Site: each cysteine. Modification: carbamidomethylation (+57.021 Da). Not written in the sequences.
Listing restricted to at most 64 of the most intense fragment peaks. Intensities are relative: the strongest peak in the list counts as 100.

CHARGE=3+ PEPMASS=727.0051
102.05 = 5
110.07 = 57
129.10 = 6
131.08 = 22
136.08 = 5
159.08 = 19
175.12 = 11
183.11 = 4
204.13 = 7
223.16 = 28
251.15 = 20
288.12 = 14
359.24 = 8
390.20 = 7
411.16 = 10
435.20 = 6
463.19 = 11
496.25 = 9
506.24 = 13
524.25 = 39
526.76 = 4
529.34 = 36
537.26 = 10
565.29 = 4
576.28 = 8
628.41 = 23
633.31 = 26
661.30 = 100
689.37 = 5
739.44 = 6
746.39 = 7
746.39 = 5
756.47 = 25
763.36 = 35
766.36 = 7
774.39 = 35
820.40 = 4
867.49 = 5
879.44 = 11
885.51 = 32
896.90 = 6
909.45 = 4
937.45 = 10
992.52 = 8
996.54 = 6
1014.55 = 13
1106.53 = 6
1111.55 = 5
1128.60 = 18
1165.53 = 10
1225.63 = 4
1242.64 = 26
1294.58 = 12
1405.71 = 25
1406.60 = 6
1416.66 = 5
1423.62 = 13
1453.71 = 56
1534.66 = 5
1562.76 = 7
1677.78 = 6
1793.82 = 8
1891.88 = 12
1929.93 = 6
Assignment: SAEVDDGAAEKETLPEFGEGK
Confidence: very high
Intensity explained: 18%; Bond coverage: 10 of 20; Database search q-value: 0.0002; Measured neutral mass: 2177.993 Da
Assigned peaks: imm(E) at 102.05 | y1-H2O at 129.10 | a2 at 131.08 | b2 at 159.08 | y2 at 204.13 | b3 at 288.12 | y4 at 390.20 | y5 at 537.26 | y7 at 763.36 | y17 2+ at 896.90 | y18-H2O 2+ at 937.45 | y10 at 1106.53 | b14 at 1416.66 | y15 at 1562.76 | y16 at 1677.78 | y18 at 1891.88

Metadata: Recorded for this sample: material: cells. Protease: trypsin. Instrument for these spectra: Orbitrap Fusion Lumos.